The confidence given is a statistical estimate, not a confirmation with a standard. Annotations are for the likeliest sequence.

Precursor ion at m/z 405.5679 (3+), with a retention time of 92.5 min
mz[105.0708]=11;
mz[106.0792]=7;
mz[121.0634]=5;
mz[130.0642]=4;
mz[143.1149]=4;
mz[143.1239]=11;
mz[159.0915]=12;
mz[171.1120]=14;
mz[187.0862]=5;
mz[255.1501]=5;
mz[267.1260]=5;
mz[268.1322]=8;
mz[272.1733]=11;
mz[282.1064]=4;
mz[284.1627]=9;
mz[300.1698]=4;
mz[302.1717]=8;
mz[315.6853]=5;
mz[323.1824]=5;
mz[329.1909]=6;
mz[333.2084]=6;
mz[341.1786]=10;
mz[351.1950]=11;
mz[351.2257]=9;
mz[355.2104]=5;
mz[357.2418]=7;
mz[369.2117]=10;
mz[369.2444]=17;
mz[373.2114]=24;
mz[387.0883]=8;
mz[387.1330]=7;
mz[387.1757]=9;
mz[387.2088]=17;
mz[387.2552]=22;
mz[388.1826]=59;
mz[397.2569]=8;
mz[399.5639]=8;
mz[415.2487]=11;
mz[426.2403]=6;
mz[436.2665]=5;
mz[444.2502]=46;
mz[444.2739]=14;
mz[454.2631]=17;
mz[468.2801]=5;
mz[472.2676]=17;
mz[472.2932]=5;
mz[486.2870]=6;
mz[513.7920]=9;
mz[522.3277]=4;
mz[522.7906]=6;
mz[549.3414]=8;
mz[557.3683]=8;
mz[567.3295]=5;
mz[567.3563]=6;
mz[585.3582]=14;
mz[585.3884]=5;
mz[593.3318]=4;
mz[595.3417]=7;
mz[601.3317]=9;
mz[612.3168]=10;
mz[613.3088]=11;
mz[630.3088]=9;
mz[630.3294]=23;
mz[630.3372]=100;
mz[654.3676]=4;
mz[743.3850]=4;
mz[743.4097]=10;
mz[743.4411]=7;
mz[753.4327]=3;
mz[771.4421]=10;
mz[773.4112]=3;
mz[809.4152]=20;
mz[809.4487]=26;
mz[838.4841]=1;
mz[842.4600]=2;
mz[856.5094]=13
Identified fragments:
  272.1733 y2
  444.2502 y4
  630.3372 y5
  743.4097 y6
  856.5094 y7
  522.7906 y9++
  171.1120 b2
  472.2676 b5
  585.3582 b6
  771.4421 b7
  255.1501 y2-NH3
  355.2104 y3-H2O
  426.2403 y4-H2O
  612.3168 y5-H2O
  613.3088 y5-NH3
  838.4841 y7-H2O
  513.7920 y9-H2O++
  341.1786 b4-H2O
  454.2631 b5-H2O
  567.3563 b6-H2O
  753.4327 b7-H2O
  743.4411 a7
  399.5639 parent-H2O+++
  300.1698 internal IW
  302.1717 internal STL
  159.0915 immonium W
Shortlist: {"AVSTLIWATPR": "secure"}
Chemical formula: C56H91N15O15; Theoretical neutral mass: 1213.6819 Da; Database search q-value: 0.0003; From protein: IST1 homolog (D915_006997, A0A4E0RWL4); Position in protein: 101-111; Organism: Fasciola hepatica; Measured neutral mass: 1213.682 Da

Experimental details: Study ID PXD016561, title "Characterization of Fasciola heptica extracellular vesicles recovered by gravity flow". organism=Fasciola hepatica. The sample: material: extracellular vesicles from excretory-secretory products; time: adult stage, 5 h culture; extract: gravity flow dialysis isolation. The sample was digested using trypsin.